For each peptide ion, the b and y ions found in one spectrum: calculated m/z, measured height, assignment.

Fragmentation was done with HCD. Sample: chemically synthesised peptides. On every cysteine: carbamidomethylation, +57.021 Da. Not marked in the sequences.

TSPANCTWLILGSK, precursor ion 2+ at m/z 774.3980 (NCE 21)
147.113	1	y1+
189.087	2	b2+
234.145	1	y2+
286.140	1	b3+
291.166	2	y3+
357.177	1	b4+
404.250	3	y4+
471.220	1	b5+
517.334	1	y5+
596.313	1	y10++
630.419	1	y6+
631.250	1	b6+
631.832	1	y11++
680.358	100	y12++
723.874	3	y13++
732.298	1	b7+
816.498	1	y7+
917.545	2	y8+
918.377	1	b8+
1031.462	1	b9+
1077.576	2	y9+
1144.546	1	b10+
1191.619	2	y10+
1257.630	1	b11+
1262.656	1	y11+
1314.651	1	b12+
1359.709	2	y12+
1401.683	1	b13+

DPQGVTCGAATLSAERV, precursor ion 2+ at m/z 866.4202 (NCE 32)
213.087	10	b2+
274.187	9	y2+
341.146	14	b3+
398.167	60	b4+
403.230	3	y3+
474.267	7	y4+
497.235	28	b5+
561.299	15	y5+
598.283	8	b6+
674.383	10	y6+
758.314	2	b7+
775.431	18	y7+
808.907	7	y16++
815.335	2	b8+
846.468	25	y8+
886.372	4	b9+
917.505	12	y9+
957.409	1	b10+
974.527	43	y10+
1134.557	43	y11+
1235.605	100	y12+
1334.673	14	y13+
1391.695	40	y14+
1519.753	5	y15+

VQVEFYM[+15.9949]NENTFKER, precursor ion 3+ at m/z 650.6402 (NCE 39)
175.119	49	y1+
228.134	100	b2+
304.162	24	y2+
327.203	8	b3+
397.711	2	y6++
432.257	24	y3+
456.245	1	b4+
519.254	5	y8++
579.325	24	y4+
592.772	7	y9++
674.304	7	y10++
680.373	21	y5+
747.838	1	y11++
794.416	44	y6+
812.359	2	y12++
923.458	23	y7+
1037.501	53	y8+
1184.536	7	y9+
1347.600	2	y10+

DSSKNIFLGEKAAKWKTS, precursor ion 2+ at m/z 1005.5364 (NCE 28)
335.193	100	y3+
418.193	19	b4+
521.272	62	y4+
532.236	64	b5+
645.320	88	b6+
649.367	40	y5+
720.404	23	y6+
791.441	18	y7+
792.389	37	b7+
838.444	20	b15++
902.491	37	b16++
919.536	28	y8+
1091.537	11	b10+
1105.600	39	y10+
1218.684	19	y11+
1361.706	14	b13+
1365.753	22	y12+

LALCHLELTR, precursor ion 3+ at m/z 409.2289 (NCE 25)
175.119	2	y1+
185.128	15	b2+
276.167	2	y2+
298.155	1	b5++
316.192	1	y5++
384.722	17	y6++
389.251	4	y3+
458.243	1	b4+
464.737	31	y7++
518.293	11	y4+
521.279	73	y8++
556.798	100	y9++
595.302	2	b5+
631.377	11	y5+
768.436	13	y6+
837.429	1	b7+
928.467	4	y7+

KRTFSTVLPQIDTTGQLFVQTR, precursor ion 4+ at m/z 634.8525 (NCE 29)
175.119	12	y1+
252.150	3	y4++
276.167	8	y2+
325.685	8	y5++
361.203	2	b6++
382.227	5	y6++
386.893	2	b10+++
404.225	32	y3+
410.737	11	b7++
446.256	2	y7++
462.930	1	b12+++
467.279	21	b8++
496.612	3	b13+++
503.294	66	y4+
515.806	2	b9++
525.291	1	y9++
549.302	3	b15+++
579.835	25	b10++
633.328	4	y11++
636.377	12	b11++
650.362	100	y5+
693.891	14	b12++
721.399	2	b6+
744.414	10	b13++
763.446	36	y6+
794.938	12	b14++
802.426	9	y14++
803.436	3	y21+++
820.468	11	b7+
823.449	10	b15++
887.478	55	b16++
891.505	7	y7+
933.552	28	b8+
944.020	17	b17++
948.526	12	y8+
1017.555	4	b18++
1049.574	4	y9+
1150.621	3	y10+
1265.648	2	y11+

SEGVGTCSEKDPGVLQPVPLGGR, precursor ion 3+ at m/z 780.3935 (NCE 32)
175.119	2	y1+
217.082	9	b2+
232.140	1	y2+
250.153	7	y5++
274.103	15	b3+
289.162	3	y3+
299.687	1	y6++
348.214	2	y7++
373.172	4	b4+
402.246	1	y4+
430.193	1	b5+
499.299	30	y5+
531.241	1	b6+
575.738	1	b11++
595.356	1	y12++
598.367	3	y6+
624.264	1	b12++
652.775	3	b13++
691.272	1	b7+
695.420	100	y7+
702.309	5	b14++
716.917	1	y14++
758.851	2	b15++
778.304	5	b8+
822.880	1	b16++
823.478	11	y8+
824.954	1	y16++
904.970	1	y17++
907.346	1	b9+
936.562	11	y9+
955.494	2	y18++
984.004	4	y19++
1035.441	1	b10+
1035.631	1	y10+
1062.049	1	y21++
1092.652	1	y11+
1150.468	6	b11+
1189.705	4	y12+
1403.611	4	b14+
1516.695	2	b15+
1644.753	1	b16+

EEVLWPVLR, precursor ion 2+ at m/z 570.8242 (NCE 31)
175.119	8	y1+
242.666	1	y4++
259.092	30	b2+
288.203	1	y2+
335.705	4	y5++
358.161	21	b3+
387.271	2	y3+
392.247	1	y6++
471.245	5	b4+
484.324	100	y4+
506.303	1	y8++
657.324	2	b5+
670.404	58	y5+
783.488	35	y6+
882.556	17	y7+
1011.599	1	y8+

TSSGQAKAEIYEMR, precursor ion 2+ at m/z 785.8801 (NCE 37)
175.119	49	y1+
189.087	14	b2+
306.159	46	y2+
333.140	2	b4+
435.202	4	y3+
520.266	4	y8++
598.265	20	y4+
648.324	3	y11++
691.840	9	y12++
711.349	32	y5+
731.368	3	b8+
735.356	10	y13++
840.392	38	y6+
911.429	100	y7+
1039.524	60	y8+
1110.561	62	y9+
1238.620	4	y10+
1295.641	10	y11+
1382.673	4	y12+

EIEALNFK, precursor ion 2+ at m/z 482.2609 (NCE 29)
147.113	11	y1+
243.134	14	b2+
261.158	3	y4++
294.181	39	y2+
296.676	1	y5++
372.177	1	b3+
408.224	56	y3+
417.740	1	y7++
443.214	1	b4+
521.308	51	y4+
592.345	77	y5+
721.388	100	y6+
834.472	2	y7+

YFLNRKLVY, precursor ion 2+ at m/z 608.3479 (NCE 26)
182.081	8	y1+
281.150	20	y2+
311.139	26	b2+
394.234	2	y3+
411.735	4	b6++
424.223	3	b3+
453.282	14	y7++
468.277	26	b7++
517.811	100	b8++
522.329	2	y4+
526.816	27	y8++
678.430	3	y5+
694.367	3	b5+
792.473	11	y6+
822.462	12	b6+
905.557	38	y7+
935.546	26	b7+
1034.615	4	b8+
1052.625	5	y8+

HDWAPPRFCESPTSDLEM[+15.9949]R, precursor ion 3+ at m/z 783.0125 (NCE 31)
175.119	8	y1+
253.093	100	b2+
322.154	9	y2+
439.172	21	b3+
482.724	2	y8++
510.210	28	b4+
564.281	11	y4+
692.299	2	b11++
766.340	3	y6+
892.378	5	b15++
919.414	40	y15++
954.933	19	y16++
964.440	5	y8+
1007.485	3	b8+
1047.972	39	y17++
1105.486	23	y18++

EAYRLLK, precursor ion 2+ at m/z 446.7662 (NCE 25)
147.113	83	y1+
201.087	75	b2+
260.197	16	y2+
317.171	8	b5++
346.726	7	y5++
373.281	7	y3+
373.713	1	b6++
382.245	30	y6++
520.251	8	b4+
529.382	12	y4+
633.336	28	b5+
692.445	36	y5+
746.420	100	b6+
763.482	16	y6+

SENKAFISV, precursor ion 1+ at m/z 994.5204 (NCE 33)
205.118	3	y2+
217.082	34	b2+
331.125	24	b3+
459.220	33	b4+
530.257	100	b5+
664.403	5	y6+
677.325	58	b6+
778.446	2	y7+
790.409	21	b7+
877.441	4	b8+